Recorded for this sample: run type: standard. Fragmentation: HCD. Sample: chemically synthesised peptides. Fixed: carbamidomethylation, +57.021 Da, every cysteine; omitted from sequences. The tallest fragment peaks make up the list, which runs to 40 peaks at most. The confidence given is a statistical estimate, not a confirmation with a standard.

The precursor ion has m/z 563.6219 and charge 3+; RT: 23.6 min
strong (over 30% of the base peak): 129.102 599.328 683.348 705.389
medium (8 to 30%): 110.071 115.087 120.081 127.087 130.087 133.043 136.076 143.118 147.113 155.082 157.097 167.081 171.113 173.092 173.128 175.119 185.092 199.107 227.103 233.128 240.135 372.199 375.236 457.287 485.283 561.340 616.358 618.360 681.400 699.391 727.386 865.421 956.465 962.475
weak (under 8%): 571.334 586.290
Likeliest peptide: RNTLNQPCSGSVSLR
Probability correct: 0.99
Other contenders: none close
PTMs: only the fixed ones | Theoretical neutral mass: 1687.8424 Da | Mass error: +0.9 ppm | Precursor neutral mass: 1687.844 Da | Residues whose order the peaks leave open: R1-T3, S11-V12, S13-L14
Fragment matches: 133.04 -> C(cam) immonium, 175.12 -> y(1), 372.20 -> b(3), 375.24 -> y(3), 457.29 -> a(4), 485.28 -> b(4), 561.34 -> y(5), 571.33 -> a(5), 599.33 -> b(5), 618.36 -> y(6), 699.39 -> a(6), 705.39 -> y(7), 727.39 -> b(6), 865.42 -> y(8), 962.48 -> y(9)